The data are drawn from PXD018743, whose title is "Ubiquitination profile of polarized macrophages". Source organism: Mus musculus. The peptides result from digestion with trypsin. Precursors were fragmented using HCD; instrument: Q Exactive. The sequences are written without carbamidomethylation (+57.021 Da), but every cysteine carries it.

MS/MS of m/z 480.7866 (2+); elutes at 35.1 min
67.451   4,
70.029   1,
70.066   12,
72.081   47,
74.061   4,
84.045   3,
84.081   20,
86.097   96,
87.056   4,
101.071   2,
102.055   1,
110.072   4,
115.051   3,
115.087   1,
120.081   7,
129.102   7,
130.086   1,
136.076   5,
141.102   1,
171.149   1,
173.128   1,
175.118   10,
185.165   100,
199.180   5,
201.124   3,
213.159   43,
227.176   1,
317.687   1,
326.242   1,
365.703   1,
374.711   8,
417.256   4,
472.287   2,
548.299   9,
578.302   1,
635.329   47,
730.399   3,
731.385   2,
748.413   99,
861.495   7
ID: VILSMK[+114.0429]R, 99%
Modifications: a diglycine remnant of ubiquitin on K6
Chemical formula: C41H77N13O11S
Calculated monoisotopic mass: 959.5586 Da
Precursor error: +0.0 ppm
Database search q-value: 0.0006
Taxon: Mus musculus
Order not shown by the fragments: none
Peak labels: a2 at 185.165, y5 at 748.413, Imm-L/I at 86.097, y4 at 635.329, Imm-V at 72.081, b2 at 213.159, y1 at 175.118, y3 at 548.299, y5++ at 374.711, y6 at 861.495, int. IL-CO at 199.180, y2 at 417.256, int. LS at 201.124, y5-H2O at 730.399, y5-NH3 at 731.385, int. IL at 227.176, b3 at 326.242, int. LS-CO at 173.128, y5-H2O++ at 365.703